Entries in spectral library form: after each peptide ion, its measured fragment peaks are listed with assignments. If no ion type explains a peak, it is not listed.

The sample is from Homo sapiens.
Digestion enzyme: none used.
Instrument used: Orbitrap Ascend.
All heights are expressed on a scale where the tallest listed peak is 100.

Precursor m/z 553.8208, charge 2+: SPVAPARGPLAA
157.097: 12 (a2)
169.134: 5 (internal PV-28)
185.092: 7 (b2)
197.129: 3 (internal PV)
266.151: 8 (b3-18)
268.166: 2 (internal PVA)
284.161: 17 (b3)
327.204: 4 (a4)
337.188: 3 (b4-18)
355.198: 15 (b4)
376.724: 8 (y8(2+))
452.249: 10 (b5)
473.778: 3 (b10(2+))
592.358: 2 (internal PVAPAR)
752.442: 100 (y8)
823.480: 51 (y9)
922.548: 25 (y10)
946.552: 4 (b10)
1019.601: 7 (y11)
Posterior probability: 0.99

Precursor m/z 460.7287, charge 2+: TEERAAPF
203.103: 14 (a2)
231.097: 3 (b2)
263.139: 57 (y2)
320.656: 4 (b6-18(2+))
378.189: 6 (b7(2+))
428.224: 5 (internal ERAA)
516.240: 5 (b4)
559.283: 5 (a5)
561.316: 4 (y5)
587.277: 14 (b5)
630.321: 41 (a6)
640.306: 5 (b6-18)
658.316: 100 (b6)
672.344: 4 (y6-18)
690.358: 47 (y6)
819.398: 12 (y7)
Posterior probability: 0.99

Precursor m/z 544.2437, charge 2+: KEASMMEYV
118.086: 10 (y1)
136.076: 100 (imm. Y)
240.135: 25 (b2-18)
281.151: 22 (y2)
547.255: 12 (b5)
678.297: 11 (b6)
807.339: 74 (b7)
970.404: 18 (b8)
Posterior probability: 0.99

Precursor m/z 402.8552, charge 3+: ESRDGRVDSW
159.092: 41 (imm. W)
187.087: 3 (y1-18)
205.097: 7 (y1)
373.184: 2 (b3)
428.227: 8 (internal DGRV)
470.199: 10 (b4-18)
488.207: 13 (b4)
673.342: 19 (a6)
683.323: 12 (b6-18)
684.306: 3 (b6-17)
701.333: 10 (b6)
897.417: 78 (b8-18)
915.428: 100 (b8)
984.451: 26 (b9-18)
1002.463: 28 (b9)
Posterior probability: 0.99